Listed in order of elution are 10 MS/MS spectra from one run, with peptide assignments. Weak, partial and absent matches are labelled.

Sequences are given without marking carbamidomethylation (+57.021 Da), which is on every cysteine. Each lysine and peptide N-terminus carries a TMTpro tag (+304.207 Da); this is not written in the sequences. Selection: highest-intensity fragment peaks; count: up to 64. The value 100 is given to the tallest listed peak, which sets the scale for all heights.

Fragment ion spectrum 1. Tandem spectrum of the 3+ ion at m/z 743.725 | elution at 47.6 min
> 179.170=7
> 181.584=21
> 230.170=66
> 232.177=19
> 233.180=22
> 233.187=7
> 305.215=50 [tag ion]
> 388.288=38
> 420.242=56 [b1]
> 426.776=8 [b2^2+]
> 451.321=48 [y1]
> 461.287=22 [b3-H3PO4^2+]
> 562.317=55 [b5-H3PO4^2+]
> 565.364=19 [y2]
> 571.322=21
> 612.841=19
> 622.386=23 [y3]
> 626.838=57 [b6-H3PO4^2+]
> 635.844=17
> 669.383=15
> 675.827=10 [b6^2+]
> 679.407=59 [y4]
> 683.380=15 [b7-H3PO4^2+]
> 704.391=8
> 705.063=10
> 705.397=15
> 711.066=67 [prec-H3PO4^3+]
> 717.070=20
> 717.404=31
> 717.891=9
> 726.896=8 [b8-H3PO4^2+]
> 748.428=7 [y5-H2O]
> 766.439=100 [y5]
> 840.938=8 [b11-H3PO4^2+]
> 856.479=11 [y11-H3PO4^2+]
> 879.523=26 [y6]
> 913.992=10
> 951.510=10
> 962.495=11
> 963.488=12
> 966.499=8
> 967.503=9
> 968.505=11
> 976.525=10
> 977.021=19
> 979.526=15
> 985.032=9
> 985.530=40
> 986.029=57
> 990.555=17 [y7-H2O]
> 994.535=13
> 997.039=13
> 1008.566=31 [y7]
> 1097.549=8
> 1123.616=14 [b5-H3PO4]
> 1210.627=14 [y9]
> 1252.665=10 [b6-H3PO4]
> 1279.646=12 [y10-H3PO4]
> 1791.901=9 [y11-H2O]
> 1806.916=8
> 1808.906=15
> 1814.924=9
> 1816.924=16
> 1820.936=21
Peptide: DKS(+79.97)SDEISGGNK (prob. 98%)

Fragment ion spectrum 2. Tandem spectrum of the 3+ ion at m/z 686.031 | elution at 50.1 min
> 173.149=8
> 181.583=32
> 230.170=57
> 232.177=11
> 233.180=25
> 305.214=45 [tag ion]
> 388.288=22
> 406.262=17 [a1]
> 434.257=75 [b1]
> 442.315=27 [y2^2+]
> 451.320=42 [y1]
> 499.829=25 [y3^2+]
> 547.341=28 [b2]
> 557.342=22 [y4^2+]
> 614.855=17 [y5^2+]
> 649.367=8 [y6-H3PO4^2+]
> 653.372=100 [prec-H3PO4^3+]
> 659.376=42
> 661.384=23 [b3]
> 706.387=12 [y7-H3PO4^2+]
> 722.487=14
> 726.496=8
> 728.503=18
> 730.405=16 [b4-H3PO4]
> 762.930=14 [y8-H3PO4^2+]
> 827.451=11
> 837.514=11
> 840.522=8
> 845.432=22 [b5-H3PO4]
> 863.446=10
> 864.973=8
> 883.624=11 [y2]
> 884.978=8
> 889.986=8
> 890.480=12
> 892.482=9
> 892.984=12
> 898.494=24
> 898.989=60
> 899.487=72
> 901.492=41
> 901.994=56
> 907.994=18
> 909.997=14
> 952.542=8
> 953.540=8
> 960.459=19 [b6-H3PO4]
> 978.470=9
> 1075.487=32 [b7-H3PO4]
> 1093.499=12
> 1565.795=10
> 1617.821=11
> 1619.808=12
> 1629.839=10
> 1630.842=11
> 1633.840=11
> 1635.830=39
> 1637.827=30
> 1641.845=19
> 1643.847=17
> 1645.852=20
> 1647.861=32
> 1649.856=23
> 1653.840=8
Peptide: ELNS(+79.97)DDDKK (prob. 99%)

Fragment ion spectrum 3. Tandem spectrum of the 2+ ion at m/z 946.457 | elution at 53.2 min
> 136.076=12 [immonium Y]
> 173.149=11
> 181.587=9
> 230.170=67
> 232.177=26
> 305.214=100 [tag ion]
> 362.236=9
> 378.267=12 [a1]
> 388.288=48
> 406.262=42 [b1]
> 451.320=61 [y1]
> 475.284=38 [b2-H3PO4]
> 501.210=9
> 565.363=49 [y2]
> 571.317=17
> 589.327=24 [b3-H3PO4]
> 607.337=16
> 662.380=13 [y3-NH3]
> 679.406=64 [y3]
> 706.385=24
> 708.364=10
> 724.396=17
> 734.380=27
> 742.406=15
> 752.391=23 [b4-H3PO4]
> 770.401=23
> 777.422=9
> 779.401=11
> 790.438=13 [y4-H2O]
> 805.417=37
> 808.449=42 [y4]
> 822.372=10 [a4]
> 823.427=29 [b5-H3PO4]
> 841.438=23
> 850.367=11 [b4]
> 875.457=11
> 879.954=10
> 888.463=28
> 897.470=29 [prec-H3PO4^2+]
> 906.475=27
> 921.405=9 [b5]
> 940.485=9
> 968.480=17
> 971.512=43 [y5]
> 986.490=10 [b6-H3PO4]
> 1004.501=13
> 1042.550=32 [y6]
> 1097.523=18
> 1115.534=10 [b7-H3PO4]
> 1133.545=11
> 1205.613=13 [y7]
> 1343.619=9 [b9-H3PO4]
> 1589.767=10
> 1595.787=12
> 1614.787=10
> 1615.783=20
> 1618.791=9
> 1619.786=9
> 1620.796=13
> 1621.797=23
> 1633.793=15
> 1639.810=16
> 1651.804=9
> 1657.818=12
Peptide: TS(+79.97)NYAYENNK (prob. 98%)

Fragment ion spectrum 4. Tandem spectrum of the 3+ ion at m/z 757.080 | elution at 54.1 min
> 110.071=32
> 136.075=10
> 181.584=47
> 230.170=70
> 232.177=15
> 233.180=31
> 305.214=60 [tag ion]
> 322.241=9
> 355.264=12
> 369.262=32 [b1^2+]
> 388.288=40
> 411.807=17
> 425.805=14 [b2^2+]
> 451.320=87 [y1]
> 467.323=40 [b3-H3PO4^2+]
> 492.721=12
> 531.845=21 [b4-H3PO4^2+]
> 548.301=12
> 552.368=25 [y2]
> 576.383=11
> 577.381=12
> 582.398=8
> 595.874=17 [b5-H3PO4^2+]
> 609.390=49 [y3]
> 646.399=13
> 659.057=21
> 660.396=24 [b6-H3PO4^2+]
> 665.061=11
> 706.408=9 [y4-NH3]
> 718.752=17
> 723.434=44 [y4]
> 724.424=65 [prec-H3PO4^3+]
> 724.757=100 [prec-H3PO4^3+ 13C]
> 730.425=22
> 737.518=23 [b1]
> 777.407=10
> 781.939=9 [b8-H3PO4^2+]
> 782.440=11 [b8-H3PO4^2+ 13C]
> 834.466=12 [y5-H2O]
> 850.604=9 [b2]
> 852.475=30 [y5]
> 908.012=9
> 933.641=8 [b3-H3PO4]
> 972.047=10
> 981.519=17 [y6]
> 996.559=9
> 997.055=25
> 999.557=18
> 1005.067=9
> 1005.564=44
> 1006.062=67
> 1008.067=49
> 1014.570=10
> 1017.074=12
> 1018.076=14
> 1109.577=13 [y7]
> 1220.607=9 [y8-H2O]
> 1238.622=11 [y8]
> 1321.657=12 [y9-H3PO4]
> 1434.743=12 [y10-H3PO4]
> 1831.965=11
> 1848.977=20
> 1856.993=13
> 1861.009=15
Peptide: KLT(+79.97)EQEENGTK (prob. 99%)

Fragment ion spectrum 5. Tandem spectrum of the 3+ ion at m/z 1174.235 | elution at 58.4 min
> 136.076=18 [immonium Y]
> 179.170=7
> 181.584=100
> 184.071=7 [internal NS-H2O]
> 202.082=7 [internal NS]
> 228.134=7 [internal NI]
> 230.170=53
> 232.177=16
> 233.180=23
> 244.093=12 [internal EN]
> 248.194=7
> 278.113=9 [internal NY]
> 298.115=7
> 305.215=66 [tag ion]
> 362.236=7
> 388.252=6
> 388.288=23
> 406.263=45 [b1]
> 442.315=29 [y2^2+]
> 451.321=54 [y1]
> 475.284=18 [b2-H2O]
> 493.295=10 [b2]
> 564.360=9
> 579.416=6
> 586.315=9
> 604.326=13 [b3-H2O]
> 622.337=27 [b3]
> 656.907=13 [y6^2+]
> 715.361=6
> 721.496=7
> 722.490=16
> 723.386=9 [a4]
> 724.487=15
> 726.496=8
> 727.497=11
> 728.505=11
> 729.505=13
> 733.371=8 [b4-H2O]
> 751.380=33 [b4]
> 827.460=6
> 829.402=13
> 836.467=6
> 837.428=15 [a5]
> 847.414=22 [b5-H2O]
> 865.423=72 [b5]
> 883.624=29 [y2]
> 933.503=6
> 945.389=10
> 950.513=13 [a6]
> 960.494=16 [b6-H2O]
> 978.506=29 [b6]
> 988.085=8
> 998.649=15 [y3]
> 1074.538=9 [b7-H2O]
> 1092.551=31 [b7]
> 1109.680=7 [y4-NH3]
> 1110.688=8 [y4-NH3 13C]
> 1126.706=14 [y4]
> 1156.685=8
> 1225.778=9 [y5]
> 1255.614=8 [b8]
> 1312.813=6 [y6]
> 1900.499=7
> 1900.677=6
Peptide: TSEENINYNS(+79.97)NNSNENSVQDKK (prob. 55%); else TSEENINYNSNNS(+79.97)NENSVQDKK (prob. 40%)

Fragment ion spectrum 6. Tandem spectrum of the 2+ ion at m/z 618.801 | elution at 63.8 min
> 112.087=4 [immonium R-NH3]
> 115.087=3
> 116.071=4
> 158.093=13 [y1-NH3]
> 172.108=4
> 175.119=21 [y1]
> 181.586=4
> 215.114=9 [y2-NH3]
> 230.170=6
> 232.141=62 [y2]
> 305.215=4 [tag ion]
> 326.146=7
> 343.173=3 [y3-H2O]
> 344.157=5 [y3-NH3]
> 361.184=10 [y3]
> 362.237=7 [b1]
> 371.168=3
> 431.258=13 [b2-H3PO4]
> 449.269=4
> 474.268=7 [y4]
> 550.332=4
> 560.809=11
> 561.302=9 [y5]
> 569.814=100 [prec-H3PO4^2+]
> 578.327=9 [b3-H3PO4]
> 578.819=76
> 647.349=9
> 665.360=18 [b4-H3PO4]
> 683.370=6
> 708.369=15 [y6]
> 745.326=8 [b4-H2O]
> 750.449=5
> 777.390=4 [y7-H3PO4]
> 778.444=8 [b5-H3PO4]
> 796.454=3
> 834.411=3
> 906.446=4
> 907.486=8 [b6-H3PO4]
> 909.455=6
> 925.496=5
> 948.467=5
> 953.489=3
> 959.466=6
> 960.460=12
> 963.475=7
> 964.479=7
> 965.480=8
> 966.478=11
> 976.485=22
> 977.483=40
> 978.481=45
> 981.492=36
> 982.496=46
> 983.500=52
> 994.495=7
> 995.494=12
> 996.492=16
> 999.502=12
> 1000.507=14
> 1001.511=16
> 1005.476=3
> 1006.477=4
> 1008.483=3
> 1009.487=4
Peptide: GS(+79.97)FSIEGR (prob. 99%)

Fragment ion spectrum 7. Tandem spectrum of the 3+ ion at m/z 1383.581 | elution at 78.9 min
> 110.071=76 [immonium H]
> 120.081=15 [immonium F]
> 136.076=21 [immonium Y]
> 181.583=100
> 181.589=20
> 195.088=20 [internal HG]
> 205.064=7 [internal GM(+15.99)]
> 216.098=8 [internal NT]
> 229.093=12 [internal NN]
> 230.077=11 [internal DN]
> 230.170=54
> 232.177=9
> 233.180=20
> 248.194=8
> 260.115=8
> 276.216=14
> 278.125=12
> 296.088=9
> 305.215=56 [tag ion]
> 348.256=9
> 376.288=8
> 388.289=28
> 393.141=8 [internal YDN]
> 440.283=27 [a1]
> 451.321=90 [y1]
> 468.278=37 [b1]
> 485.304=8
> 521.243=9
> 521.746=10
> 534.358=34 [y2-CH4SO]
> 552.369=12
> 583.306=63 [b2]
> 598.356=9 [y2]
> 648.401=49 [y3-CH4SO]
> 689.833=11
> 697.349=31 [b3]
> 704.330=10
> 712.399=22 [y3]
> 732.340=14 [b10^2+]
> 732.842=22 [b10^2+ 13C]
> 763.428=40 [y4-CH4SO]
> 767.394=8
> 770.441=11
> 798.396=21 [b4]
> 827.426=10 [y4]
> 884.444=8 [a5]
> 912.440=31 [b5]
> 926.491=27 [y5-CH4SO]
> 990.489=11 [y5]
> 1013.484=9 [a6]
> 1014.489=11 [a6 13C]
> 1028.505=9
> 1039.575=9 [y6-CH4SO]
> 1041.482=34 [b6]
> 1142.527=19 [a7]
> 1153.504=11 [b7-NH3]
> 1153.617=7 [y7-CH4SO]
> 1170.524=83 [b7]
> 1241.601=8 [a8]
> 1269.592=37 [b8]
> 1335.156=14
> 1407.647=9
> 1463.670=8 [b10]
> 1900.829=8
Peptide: YDNTNEEVHGM(+15.99)FQS(+79.97)DEEYDNNNLYDNM(+15.99)K (prob. 75%); else YDNTNEEVHGM(+15.99)FQSDEEY(+79.97)DNNNLYDNM(+15.99)K (prob. 20%)

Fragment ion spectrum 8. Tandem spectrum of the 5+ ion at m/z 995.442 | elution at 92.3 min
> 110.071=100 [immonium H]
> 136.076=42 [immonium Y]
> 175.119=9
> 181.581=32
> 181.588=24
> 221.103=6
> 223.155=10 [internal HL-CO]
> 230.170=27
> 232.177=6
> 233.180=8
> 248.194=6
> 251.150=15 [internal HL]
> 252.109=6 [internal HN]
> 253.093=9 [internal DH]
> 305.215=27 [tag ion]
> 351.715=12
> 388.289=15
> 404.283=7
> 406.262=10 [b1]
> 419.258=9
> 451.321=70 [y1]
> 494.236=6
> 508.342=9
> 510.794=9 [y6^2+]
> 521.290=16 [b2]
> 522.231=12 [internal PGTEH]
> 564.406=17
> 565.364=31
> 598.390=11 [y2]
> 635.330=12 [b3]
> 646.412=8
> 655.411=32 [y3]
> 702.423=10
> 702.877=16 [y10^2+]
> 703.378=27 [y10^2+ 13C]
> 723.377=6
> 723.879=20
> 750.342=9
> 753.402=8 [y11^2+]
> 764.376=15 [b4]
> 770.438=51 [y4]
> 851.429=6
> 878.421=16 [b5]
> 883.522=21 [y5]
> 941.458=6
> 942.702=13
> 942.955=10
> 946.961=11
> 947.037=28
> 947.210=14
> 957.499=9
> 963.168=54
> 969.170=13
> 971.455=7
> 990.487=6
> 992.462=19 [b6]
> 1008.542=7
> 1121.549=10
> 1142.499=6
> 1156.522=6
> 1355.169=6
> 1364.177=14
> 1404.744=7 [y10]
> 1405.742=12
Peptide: TDNENNYEDDNVM(+15.99)HNQS(+79.97)DYQYDHLLTPGTEHLDGFK (prob. 45%); else TDNENNYEDDNVM(+15.99)HNQSDYQYDHLLT(+79.97)PGTEHLDGFK (prob. 15%); else TDNENNY(+79.97)EDDNVM(+15.99)HNQSDYQYDHLLTPGTEHLDGFK (prob. 15%); else TDNENNYEDDNVM(+15.99)HNQSDY(+79.97)QYDHLLTPGTEHLDGFK (prob. 5%); else none of these (prob. 20%)

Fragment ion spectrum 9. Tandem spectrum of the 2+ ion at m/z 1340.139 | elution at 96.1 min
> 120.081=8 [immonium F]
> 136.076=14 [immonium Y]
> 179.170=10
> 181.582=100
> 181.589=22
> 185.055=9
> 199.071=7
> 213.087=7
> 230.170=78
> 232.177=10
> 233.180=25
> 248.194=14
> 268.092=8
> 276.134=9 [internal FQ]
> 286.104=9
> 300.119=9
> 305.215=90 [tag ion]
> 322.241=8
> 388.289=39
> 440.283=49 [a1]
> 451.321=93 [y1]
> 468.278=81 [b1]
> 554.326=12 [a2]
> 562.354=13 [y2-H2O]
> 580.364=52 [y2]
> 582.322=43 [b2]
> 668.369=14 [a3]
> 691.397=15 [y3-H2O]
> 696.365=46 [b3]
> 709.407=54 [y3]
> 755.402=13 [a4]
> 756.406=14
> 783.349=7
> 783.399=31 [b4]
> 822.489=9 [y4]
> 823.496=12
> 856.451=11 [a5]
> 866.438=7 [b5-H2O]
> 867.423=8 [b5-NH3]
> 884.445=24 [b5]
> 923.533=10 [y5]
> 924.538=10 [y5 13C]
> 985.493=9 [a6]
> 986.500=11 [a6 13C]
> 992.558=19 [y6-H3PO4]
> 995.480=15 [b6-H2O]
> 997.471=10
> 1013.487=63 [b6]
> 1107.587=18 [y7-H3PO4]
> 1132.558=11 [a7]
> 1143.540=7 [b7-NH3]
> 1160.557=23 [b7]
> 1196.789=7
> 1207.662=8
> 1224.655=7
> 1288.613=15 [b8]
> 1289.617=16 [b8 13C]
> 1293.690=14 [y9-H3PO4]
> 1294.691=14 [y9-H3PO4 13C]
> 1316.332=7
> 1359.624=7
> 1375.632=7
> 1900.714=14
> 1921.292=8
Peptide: YNNSTEFQSVDS(+79.97)TIEEK (prob. 90%); else YNNSTEFQSVDST(+79.97)IEEK (prob. 5%)

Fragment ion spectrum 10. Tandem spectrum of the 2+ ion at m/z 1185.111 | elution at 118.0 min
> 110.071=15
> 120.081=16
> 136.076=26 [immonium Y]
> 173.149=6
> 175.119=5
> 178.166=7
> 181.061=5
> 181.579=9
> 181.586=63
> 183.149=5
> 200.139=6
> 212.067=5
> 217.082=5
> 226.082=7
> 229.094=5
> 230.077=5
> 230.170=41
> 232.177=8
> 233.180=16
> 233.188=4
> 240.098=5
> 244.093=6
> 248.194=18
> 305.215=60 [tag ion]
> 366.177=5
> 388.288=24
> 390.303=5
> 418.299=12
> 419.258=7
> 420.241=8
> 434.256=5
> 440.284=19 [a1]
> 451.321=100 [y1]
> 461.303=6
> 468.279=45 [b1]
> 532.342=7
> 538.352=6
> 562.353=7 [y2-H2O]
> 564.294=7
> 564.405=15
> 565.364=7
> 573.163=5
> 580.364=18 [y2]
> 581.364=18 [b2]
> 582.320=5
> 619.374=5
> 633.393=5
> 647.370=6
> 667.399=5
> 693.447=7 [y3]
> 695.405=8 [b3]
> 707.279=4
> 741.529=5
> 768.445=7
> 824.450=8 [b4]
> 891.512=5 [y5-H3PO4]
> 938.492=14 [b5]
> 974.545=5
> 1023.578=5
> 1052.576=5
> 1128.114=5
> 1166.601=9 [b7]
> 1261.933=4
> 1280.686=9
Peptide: YINENIDLTS(+79.97)ELEK (prob. 85%); else YINENIDLT(+79.97)SELEK (prob. 10%)

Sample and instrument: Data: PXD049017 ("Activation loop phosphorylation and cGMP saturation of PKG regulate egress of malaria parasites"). The material is from Plasmodium falciparum 3D7. The study examines how stimulation loop phosphorylation (T695) and cGMP binding regulate the Plasmodium falciparum cGMP-dependent protein kinase PKG during egress. Schizonts from a PKG-GFP control line and rapamycin-treated T695A and T695E mutant lines were synchronised with compound 2, released for 15 minutes, and profiled by TMTpro 18-plex phosphoproteomics. All conditions are mixed in each run. Saponin-lysed schizonts, urea extraction, LysC/trypsin digestion, TMTpro 18-plex labelling, SMOAC (TiO2 and Fe-NTA) phosphopeptide enrichment, high-pH reversed-phase fractionation; nanoLC on 50 cm EASY-Spray column, Orbitrap DDA with HCD MS2 and SPS MS3. Sample details: strain: 3D7; material: schizonts; treatment: compound 2 for 2 h then washout for 15 min; extract: phosphopeptides (SMOAC TiO2 and Fe-NTA), high pH reversed-phase fraction; tmt mix: PKG-GFP control, pkg T695A and pkg T695E lines (rapamycin treated), 3 biological x 2 technical replicates; fraction: 4. Proteins were proteolysed with trypsin. Note that the data were acquired on Orbitrap Eclipse with HCD fragmentation.